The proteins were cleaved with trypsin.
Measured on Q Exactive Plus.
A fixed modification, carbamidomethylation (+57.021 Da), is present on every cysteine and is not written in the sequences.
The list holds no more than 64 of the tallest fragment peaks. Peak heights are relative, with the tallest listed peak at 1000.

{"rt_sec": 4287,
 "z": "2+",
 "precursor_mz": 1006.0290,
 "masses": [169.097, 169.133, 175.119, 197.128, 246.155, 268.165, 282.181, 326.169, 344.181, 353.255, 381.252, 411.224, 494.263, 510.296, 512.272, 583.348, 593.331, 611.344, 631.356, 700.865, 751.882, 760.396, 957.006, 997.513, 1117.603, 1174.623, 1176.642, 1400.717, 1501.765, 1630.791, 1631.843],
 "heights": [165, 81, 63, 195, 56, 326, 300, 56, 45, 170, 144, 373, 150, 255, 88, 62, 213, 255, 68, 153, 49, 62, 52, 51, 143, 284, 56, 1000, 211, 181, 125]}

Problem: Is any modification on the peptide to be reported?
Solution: Nope.

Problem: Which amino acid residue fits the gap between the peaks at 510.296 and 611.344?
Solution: Difference 101.048, in line with threonine (T) (residue mass 101.048).

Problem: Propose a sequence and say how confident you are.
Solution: {"VPALETPEGPLFESNAIAR": "99%"}

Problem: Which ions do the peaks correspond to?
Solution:
169.097 internal PA
169.133 a(2)+
175.119 y(1)+
197.128 b(2)+
246.155 y(2)+
268.165 b(3)+
282.181 internal PAL
326.169 internal LET-H2O
344.181 internal LET
353.255 a(4)+
381.252 b(4)+
411.224 internal PALE
494.263 internal PEGPL
510.296 b(5)+
512.272 internal PALET
583.348 a(6)+
593.331 b(6)-H2O+
611.344 b(6)+
631.356 y(6)+
700.865 y(13)++
760.396 y(7)+
997.513 prec-NH3++
1117.603 y(10)+
1174.623 y(11)+
1400.717 y(13)+
1501.765 y(14)+
1630.791 y(15)+

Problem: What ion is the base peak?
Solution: Peak m/z 1400.717 -> y(13)+: the last 13 residues (PEGPLFESNAIAR), charge 1+.

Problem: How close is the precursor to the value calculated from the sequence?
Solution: The error is +0.6 ppm, given a calculated m/z of 1006.0284.